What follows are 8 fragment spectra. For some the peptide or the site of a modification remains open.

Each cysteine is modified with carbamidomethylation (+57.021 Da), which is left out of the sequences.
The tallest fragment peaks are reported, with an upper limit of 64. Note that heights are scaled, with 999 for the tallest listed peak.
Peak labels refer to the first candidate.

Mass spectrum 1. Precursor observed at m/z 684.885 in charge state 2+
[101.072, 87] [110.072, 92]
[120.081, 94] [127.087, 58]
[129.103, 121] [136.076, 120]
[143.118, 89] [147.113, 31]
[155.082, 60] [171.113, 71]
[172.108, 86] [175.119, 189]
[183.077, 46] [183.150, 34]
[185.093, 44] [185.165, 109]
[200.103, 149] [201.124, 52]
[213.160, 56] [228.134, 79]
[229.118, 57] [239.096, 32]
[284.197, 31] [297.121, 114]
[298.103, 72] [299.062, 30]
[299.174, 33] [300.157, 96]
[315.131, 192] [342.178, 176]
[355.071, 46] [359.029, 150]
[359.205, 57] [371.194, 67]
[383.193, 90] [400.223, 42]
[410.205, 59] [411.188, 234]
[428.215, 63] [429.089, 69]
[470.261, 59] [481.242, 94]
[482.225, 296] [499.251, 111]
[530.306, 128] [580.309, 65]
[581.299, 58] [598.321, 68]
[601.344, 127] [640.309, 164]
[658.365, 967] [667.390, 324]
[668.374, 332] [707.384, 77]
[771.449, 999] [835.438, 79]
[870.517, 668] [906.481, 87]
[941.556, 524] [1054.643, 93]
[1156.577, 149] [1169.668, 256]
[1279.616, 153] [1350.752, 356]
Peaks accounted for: 175.119 y1, 530.306 y6, 601.344 y7, 658.365 y8, 771.449 y9, 870.517 y10, 941.556 y11, 1054.643 y12, 1169.668 y13, 200.103 b2, 315.131 b3, 428.215 b4, 499.251 b5, 598.321 b6, 183.077 b2-NH3, 297.121 b3-H2O, 298.103 b3-NH3, 410.205 b4-H2O, 411.188 b4-NH3, 481.242 b5-H2O, 482.225 b5-NH3, 580.309 b6-H2O, 581.299 b6-NH3, 101.072 a1, 172.108 a2, 400.223 a4, 143.118 internal AV-CO, 171.113 internal AV, 185.165 internal VI-CO, 201.124 internal DL-CO, 213.160 internal VI, 229.118 internal DL, 284.197 internal LAV, 299.174 internal IGAG, 300.157 internal ADL, 371.194 internal ADLA
What it could be:
1) QADLAVIGAGGAGLR (99%)
Modified residues: none; Intensity explained: 67%

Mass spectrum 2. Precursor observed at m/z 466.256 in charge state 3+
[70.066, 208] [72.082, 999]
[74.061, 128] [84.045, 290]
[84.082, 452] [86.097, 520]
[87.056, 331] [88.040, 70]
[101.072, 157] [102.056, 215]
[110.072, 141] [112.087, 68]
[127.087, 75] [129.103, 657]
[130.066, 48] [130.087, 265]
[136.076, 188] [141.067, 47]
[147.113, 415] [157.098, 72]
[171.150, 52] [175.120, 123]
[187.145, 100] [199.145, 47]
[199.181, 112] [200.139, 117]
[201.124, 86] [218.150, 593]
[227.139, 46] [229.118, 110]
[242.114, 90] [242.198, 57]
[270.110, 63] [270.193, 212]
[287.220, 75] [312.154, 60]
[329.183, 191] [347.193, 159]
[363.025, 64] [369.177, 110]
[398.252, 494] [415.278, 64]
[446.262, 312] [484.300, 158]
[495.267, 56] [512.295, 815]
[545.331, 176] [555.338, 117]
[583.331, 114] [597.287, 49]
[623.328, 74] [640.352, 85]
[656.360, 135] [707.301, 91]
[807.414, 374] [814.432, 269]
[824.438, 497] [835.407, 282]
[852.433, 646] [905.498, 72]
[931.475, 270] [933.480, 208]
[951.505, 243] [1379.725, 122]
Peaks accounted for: 147.113 y1, 74.061 y1++, 218.150 y2, 347.193 y3, 446.262 y4, 545.331 y5, 814.432 y8, 270.193 b2, 398.252 b3, 512.295 b4, 583.331 b5, 640.352 b6, 852.433 b8, 951.505 b9, 129.103 y1-H2O, 130.087 y1-NH3, 200.139 y2-H2O, 201.124 y2-NH3, 329.183 y3-H2O, 656.360 y6-H2O, 127.087 b2-NH3++, 495.267 b4-NH3, 623.328 b6-NH3, 835.407 b8-NH3, 242.198 a2, 484.300 a4, 555.338 a5, 824.438 a8, 141.067 internal GT[Dehydrated], 171.150 internal VV-CO, 199.145 internal VV, 229.118 internal EV, 270.110 internal GT[Dehydrated]E, 312.154 internal T[Dehydrated]EV, 369.177 internal GT[Dehydrated]EV, 72.082 Imm-V, 84.045 Imm-E-H2O, 84.082 Imm-K-NH3, 86.097 Imm-L/I, 87.056 Imm-N, 101.072 Imm-Q, 102.056 Imm-E, 112.087 Imm-R-NH3
What it could be:
1) RIQNAGT[Dehydrated]EVVEAK (45%)
2) RIQNAGTE[Dehydrated]VVEAK (40%)
Same sequence; the site is what is uncertain.

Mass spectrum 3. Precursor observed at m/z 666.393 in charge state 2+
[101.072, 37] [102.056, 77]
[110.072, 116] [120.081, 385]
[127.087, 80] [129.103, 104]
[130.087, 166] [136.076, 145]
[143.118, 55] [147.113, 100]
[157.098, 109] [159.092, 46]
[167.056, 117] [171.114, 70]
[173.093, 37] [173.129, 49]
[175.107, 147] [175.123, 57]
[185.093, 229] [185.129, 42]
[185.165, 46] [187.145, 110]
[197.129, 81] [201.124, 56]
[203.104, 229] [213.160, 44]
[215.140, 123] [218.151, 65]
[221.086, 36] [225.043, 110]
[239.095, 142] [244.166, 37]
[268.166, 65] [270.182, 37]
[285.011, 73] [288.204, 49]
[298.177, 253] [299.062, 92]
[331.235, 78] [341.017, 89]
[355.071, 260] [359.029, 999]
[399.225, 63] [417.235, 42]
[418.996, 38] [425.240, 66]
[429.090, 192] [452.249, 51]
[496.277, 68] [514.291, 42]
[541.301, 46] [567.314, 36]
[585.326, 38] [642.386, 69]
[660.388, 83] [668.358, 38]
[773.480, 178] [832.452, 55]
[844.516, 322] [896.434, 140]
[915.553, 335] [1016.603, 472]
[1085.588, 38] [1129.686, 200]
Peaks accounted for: 147.113 y1, 218.151 y2, 331.235 y3, 773.480 y7, 844.516 y8, 915.553 y9, 1016.603 y10, 1129.686 y11, 203.104 b2, 417.235 b4, 129.103 y1-H2O, 130.087 y1-NH3, 201.124 y2-NH3, 642.386 y6-H2O, 185.093 b2-H2O, 298.177 b3-H2O, 399.225 b4-H2O, 541.301 b6-H2O, 175.107 a2
What it could be:
1) TTLTAAIT[Formyl]TVLAK (45%)
2) TTLTAAITT[Formyl]VLAK (45%)
Same sequence; the site is what is uncertain.

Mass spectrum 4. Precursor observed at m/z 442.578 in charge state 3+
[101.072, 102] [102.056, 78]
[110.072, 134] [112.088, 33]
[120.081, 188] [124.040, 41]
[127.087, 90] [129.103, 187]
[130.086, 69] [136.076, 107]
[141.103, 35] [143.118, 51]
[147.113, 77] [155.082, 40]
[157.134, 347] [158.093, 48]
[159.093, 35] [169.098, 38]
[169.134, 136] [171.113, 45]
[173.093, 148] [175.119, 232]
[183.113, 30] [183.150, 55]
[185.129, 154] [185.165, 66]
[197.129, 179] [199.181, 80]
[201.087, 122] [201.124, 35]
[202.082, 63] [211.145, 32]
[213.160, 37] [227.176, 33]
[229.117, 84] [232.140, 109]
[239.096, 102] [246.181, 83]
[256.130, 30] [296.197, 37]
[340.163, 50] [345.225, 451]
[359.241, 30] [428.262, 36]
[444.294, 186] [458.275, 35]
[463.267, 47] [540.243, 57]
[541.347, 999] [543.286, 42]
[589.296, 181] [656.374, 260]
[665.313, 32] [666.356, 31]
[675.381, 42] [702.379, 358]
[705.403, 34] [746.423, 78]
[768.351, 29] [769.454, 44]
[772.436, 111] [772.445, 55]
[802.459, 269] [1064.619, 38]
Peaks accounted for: 175.119 y1, 232.140 y2, 345.225 y3, 444.294 y4, 541.347 y5, 656.374 y6, 769.454 y7, 201.087 b2, 158.093 y1-NH3, 540.243 b5-NH3, 768.351 b7-NH3, 173.093 a2, 101.072 Imm-Q, 102.056 Imm-E, 112.088 Imm-R-NH3
What it could be:
1) AEQGK[Carbamyl]LDPVIGR (90%)
Modified residues: carbamylation on K5; Intensity explained: 41%

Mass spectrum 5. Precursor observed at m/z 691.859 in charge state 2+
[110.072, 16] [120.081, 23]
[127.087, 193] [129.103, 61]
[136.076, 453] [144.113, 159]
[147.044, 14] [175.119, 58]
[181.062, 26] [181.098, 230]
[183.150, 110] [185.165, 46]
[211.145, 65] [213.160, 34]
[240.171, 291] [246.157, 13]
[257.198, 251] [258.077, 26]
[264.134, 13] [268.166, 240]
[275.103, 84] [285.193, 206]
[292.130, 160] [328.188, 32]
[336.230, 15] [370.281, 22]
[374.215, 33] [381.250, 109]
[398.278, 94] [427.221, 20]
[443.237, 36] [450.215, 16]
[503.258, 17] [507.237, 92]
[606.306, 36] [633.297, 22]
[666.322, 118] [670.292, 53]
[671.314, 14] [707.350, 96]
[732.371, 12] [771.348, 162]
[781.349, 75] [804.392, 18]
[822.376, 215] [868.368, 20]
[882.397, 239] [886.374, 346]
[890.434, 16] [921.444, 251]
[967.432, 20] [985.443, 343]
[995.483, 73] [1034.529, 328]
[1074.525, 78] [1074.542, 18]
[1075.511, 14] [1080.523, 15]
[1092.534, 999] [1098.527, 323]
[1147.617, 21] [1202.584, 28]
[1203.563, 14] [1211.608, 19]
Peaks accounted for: 175.119 y1, 246.157 y2, 450.215 y4, 507.237 y5, 771.348 y7, 886.374 y8, 985.443 y9, 1098.527 y10, 1211.608 y11, 606.306 y11++, 285.193 b2, 398.278 b3, 443.237 y5-CH4SO, 707.350 y7-CH4SO, 822.376 y8-CH4SO, 868.368 y8-H2O, 921.444 y9-CH4SO, 967.432 y9-H2O, 1034.529 y10-CH4SO, 1080.523 y10-H2O, 1147.617 y11-CH4SO, 268.166 b2-NH3, 381.250 b3-NH3, 144.113 a1, 257.198 a2, 370.281 a3, 185.165 internal IV-CO, 213.160 internal IV, 328.188 internal IVD, 136.076 Imm-Y
What it could be:
1) K[Carbamyl]IIVDTYGGM[Oxidation]AR (90%)
Modified residues: carbamylation on K1 and oxidation on M10; Intensity explained: 56%

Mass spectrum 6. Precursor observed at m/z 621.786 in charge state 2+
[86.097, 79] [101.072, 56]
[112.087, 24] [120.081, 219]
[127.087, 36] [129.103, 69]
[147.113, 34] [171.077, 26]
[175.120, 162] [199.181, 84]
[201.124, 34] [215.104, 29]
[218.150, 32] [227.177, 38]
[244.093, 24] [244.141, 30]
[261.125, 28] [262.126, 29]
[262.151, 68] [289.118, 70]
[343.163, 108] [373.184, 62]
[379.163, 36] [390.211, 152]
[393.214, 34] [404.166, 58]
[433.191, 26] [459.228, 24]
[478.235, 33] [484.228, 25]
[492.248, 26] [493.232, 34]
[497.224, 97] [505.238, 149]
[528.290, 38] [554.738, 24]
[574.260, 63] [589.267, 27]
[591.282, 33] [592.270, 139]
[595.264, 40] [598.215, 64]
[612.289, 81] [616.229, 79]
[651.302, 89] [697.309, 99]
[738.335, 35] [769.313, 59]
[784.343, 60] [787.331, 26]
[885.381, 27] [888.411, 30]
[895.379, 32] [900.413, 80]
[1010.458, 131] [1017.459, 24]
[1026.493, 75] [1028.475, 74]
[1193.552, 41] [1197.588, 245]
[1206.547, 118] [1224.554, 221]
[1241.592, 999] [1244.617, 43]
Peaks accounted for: nothing assigned
What it could be: unassigned

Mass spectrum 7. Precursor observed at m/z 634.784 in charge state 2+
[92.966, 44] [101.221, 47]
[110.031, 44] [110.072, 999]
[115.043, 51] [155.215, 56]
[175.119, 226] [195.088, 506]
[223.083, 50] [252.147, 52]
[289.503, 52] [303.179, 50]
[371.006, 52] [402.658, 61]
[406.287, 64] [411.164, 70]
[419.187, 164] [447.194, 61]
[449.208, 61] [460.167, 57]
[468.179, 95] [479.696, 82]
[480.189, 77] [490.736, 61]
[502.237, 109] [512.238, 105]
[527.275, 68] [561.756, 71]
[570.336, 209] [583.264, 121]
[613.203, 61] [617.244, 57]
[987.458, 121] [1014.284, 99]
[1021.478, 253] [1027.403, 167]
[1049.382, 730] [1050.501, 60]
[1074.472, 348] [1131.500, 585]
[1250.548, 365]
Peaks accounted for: 175.119 y1, 987.458 y10, 1074.472 y11, 1131.500 y12, 195.088 b2, 110.072 Imm-H
What it could be:
1) HGSGS[Formyl]GQSPSPSR (10%)
2) HGSGSGQSPSPS[Formyl]R (10%)
3) HGSGSGQS[Formyl]PSPSR (10%)
4) HGSGSGQSPS[Formyl]PSR (10%)
5) something unlisted (60%)
Same sequence; the site is what is uncertain.

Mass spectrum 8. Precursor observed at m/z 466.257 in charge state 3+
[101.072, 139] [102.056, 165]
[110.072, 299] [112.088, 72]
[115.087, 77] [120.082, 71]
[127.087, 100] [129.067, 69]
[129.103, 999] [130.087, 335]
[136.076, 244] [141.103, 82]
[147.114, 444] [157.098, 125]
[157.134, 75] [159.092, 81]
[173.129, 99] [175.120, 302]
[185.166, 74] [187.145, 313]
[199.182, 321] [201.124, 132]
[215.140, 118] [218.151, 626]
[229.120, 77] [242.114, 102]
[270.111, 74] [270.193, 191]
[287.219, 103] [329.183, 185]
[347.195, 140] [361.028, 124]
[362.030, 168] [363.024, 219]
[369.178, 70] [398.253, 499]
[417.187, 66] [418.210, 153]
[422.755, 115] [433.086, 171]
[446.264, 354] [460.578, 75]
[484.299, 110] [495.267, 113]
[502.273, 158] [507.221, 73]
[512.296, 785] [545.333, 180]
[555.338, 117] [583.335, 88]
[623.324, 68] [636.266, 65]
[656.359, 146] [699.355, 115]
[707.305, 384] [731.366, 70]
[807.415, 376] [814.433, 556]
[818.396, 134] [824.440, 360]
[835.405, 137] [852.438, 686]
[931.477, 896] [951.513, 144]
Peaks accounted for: 147.114 y1, 218.151 y2, 347.195 y3, 446.264 y4, 545.333 y5, 814.433 y8, 270.193 b2, 398.253 b3, 512.296 b4, 583.335 b5, 852.438 b8, 951.513 b9, 129.103 y1-H2O, 130.087 y1-NH3, 201.124 y2-NH3, 329.183 y3-H2O, 656.359 y6-H2O, 127.087 b2-NH3++, 495.267 b4-NH3, 623.324 b6-NH3, 835.405 b8-NH3, 418.210 b8-NH3++, 484.299 a4, 555.338 a5, 824.440 a8, 460.578 parent-NH3+++, 129.067 internal AG, 229.120 internal EV, 270.111 internal GT[Dehydrated]E, 369.178 internal GT[Dehydrated]EV, 101.072 Imm-Q, 102.056 Imm-E, 112.088 Imm-R-NH3
What it could be:
1) RIQNAGT[Dehydrated]EVVEAK (50%)
2) RIQNAGTE[Dehydrated]VVEAK (40%)
Same sequence; the site is what is uncertain.

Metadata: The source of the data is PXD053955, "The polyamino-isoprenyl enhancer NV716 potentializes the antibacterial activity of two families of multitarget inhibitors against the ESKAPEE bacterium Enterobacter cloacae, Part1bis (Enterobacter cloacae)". The sample was prepared from Enterobacter cloacae. Protease: trypsin. Data were collected on Q Exactive Plus. Multiply charged fragments may be listed at their singly charged m/z, since the data were charge-deconvoluted.